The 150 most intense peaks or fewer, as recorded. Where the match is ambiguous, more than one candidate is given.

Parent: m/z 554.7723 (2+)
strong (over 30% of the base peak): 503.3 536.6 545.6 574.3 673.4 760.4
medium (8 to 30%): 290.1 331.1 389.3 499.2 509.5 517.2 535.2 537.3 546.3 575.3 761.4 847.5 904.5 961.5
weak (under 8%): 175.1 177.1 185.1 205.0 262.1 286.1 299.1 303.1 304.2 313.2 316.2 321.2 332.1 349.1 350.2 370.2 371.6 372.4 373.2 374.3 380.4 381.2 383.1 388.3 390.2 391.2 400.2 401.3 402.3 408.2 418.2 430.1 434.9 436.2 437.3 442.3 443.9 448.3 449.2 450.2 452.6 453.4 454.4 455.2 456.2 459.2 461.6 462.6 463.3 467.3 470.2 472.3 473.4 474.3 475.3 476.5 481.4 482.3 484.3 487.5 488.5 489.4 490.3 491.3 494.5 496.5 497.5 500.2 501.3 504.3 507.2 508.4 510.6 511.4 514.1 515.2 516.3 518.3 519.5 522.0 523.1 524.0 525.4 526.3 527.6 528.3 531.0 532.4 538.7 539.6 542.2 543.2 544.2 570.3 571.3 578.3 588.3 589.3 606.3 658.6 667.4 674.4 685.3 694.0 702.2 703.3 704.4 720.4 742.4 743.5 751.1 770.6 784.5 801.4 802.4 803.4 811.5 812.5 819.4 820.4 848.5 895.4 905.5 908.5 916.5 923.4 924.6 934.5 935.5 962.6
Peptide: FGGSSVANVDR
Confidence: 99%
Monoisotopic mass: 1107.5309 Da | Precursor mass error: -0.8 ppm | Cleavages seen: 10 of 10 | Precursor neutral mass: 1107.530 Da
Peak assignments: {"175.1": "y1", "290.1": "y2", "389.3": "y3", "503.3": "y4", "574.3": "y5", "673.4": "y6", "760.4": "y7", "847.5": "y8", "904.5": "y9", "961.5": "y10", "205.0": "b2", "262.1": "b3", "349.1": "b4", "436.2": "b5", "535.2": "b6", "606.3": "b7", "819.4": "b9", "934.5": "b10", "331.1": "b4-H2O", "418.2": "b5-H2O", "517.2": "b6-H2O", "588.3": "b7-H2O", "703.3": "b8-NH3", "801.4": "b9-H2O", "802.4": "b9-NH3", "321.2": "a4", "545.6": "precursor-H2O^2+", "350.2": "b4 M+1", "437.3": "b5 M+1", "504.3": "y4 M+1", "518.3": "b6-H2O M+1", "575.3": "y5 M+1", "589.3": "b7-H2O M+1", "674.4": "y6 M+1", "761.4": "y7 M+1", "803.4": "b9-NH3 M+1", "820.4": "b9 M+1", "848.5": "y8 M+1", "905.5": "y9 M+1", "935.5": "b10 M+1", "962.6": "y10 M+1"}

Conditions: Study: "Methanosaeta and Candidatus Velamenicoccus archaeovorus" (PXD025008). Proteolysis: trypsin. Mass spectrometer LTQ Orbitrap Velos, fragmentation CID. Fragment masses are of low resolution, good to about 0.5 m/z.